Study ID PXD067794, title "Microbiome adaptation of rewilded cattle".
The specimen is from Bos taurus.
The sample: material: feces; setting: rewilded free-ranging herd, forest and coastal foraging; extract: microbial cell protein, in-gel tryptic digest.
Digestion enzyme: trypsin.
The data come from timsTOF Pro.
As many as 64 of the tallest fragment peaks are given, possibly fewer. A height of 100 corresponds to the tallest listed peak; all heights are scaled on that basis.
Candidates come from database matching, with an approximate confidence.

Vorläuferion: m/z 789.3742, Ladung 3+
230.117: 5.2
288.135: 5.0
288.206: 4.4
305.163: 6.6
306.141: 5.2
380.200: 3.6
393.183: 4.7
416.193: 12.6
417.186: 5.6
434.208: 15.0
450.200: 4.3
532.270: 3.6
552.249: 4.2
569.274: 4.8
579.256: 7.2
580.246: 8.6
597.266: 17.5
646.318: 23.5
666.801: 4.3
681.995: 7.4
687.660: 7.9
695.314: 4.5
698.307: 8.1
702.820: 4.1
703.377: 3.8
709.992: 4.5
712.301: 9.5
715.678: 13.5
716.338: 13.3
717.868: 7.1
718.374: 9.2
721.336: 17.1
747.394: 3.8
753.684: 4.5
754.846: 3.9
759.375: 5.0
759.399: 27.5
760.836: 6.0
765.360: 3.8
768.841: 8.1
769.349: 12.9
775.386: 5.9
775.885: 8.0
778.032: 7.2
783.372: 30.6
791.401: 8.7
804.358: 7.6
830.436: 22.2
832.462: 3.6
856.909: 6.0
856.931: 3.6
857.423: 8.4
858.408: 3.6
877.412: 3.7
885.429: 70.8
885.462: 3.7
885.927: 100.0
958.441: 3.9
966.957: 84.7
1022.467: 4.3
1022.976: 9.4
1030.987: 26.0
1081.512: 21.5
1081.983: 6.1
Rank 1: GFTQYGYDGRDYLALNEDLR
Estimated confidence: favoured
Competing matches: GFTQYGYDGRDYIALNEDLR, outside chance
I/L variants: identical fragment masses.
Annotation (first sequence): {"b3-H2O": 288.14, "y2": 288.21, "b3": 306.14, "y6++": 380.20, "b4-H2O": 416.19, "b4": 434.21, "internal TQYG": 450.20, "y4": 532.27, "a5": 569.27, "b5-H2O": 579.26, "b5-NH3": 580.25, "b5": 597.27, "y5": 646.32, "y17+++": 687.66, "b12++": 712.30, "y12++": 717.87, "y12++ iso1": 718.37, "y6": 759.40, "b13++": 768.84, "b13++ iso1": 769.35, "y13++": 775.39, "y13++ iso1": 775.89, "prec-H2O+++": 783.37, "b14++": 804.36, "y7": 830.44, "y14++": 856.91, "y15++": 885.43, "y15++ iso1": 885.93, "y16-NH3++": 958.44, "y16++": 966.96, "y17-NH3++": 1022.47, "y17-NH3++ iso1": 1022.98, "y17++": 1030.99, "y18++": 1081.51}